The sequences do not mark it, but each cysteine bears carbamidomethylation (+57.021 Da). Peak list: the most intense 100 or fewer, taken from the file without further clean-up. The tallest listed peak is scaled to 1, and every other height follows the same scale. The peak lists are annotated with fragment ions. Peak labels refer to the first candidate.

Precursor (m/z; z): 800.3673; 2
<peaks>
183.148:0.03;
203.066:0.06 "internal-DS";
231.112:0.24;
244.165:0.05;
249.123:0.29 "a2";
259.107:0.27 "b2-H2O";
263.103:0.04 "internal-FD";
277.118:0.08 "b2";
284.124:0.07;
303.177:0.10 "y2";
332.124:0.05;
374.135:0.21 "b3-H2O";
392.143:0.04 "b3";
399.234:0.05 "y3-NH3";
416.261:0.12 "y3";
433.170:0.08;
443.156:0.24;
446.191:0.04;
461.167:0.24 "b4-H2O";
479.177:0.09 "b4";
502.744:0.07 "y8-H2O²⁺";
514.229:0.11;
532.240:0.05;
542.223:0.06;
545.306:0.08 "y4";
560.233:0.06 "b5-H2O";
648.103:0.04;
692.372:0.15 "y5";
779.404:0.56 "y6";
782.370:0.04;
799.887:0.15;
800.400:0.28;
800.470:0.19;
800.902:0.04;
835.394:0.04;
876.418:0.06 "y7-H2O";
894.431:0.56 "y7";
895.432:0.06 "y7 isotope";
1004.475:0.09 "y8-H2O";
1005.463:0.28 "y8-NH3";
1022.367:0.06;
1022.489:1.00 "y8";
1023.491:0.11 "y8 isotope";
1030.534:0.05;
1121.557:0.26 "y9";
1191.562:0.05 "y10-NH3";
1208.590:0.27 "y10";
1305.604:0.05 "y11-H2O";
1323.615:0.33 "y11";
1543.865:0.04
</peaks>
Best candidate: EFDSVQDSFELQR
Assignment confidence: firm
Alternative assignments: -
Chemical formula: C69H102N18O26
Matched intensity: 74%
Residues whose order the peaks leave open: E1-F2, Q12-R13

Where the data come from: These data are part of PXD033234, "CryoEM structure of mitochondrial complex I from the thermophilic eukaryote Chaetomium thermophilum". The sample originates from Thermochaetoides thermophila. Sample details: material: purified mitochondrial complex I. The proteins underwent trypsin digestion. For these measurements the instrument was Orbitrap Fusion Lumos and fragmentation was done by HCD.